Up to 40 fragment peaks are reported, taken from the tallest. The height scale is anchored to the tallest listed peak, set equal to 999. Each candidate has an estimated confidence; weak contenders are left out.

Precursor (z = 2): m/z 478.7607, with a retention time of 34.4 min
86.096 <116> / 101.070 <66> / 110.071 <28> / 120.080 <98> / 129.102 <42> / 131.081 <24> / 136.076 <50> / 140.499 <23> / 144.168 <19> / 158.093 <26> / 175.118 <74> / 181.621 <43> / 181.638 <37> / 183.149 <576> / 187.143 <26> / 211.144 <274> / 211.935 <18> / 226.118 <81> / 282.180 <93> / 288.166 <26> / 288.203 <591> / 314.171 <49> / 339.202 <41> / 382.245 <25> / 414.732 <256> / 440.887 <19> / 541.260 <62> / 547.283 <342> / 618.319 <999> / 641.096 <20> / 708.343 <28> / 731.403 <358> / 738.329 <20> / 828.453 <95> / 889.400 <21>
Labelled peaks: 86.096: imm L/I | 101.070: a_2 | 158.093: y_1-NH3 | 175.118: y_1 | 183.149: int. PL-CO | 211.144: int. PL | 226.118: b_3 | 282.180: int. APL | 288.203: y_2 | 339.202: b_4 | 414.732: y_8(2+) | 541.260: int. PLAGSD | 547.283: y_5 | 618.319: y_6 | 731.403: y_7 | 828.453: y_8
Match: GAPLAGSDLR (99%)
Modified residues: none | Chemical formula: C40H69N13O14 | Error: -1.9 ppm | Observed mass: 955.507 Da | Residues whose order the peaks leave open: G1-A2, G6-D8

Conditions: The sample derives from Arabidopsis thaliana. Recorded for this sample: genotype: DCS1 overexpression (YFP tag); treatment: immunoprecipitation bait DCS1 (YFP tag). Digestion of the proteins employed trypsin. The instrument in this experiment was Orbitrap Fusion; ions were fragmented by HCD.